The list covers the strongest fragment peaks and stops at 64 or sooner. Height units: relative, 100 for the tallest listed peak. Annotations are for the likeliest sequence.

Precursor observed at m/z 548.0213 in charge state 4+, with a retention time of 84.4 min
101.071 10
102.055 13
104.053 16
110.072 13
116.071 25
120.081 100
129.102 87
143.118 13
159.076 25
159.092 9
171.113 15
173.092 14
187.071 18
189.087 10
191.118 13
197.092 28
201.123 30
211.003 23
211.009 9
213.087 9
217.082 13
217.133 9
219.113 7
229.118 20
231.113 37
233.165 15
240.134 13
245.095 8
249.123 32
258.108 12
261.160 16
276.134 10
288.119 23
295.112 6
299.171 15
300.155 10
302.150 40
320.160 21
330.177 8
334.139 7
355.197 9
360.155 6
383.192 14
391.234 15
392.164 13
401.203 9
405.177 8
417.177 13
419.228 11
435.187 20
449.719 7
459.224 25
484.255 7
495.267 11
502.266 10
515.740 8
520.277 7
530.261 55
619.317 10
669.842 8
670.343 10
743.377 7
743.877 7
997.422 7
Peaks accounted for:
imm F: 120.081
a_2: 159.076
b_2: 187.071
imm E: 102.055
imm H: 110.072
b_3: 258.108
imm Q: 101.071
y_12++ M+1: 670.343
y_11++: 619.317
y_12++: 669.842
b_4: 405.177
y_13++ M+1: 743.877
y_13++: 743.377
Putative peptide: DAAFADIFTAVQQHAVEAER
ID confidence: good
Mods: none
Formula: C96H145N27O32
Calculated monoisotopic mass: 2188.0549 Da
Error: +0.5 ppm
Taxon: Bacillus subtilis
Precursor neutral mass: 2188.056 Da
Order not shown by the fragments: D1-A2, A5-I7, A10-R20

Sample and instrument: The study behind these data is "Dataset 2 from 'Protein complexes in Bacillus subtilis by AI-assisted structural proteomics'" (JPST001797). Sample source (organism): Bacillus subtilis subsp. subtilis str. 168. Conditions of this sample: strain: 168; material: cell debris (insoluble fraction); treatment: in-cell crosslinking with DSSO; fraction: SCX 2, SEC 8. Proteins were subjected to digestion with trypsin. Spectra from Q Exactive HF.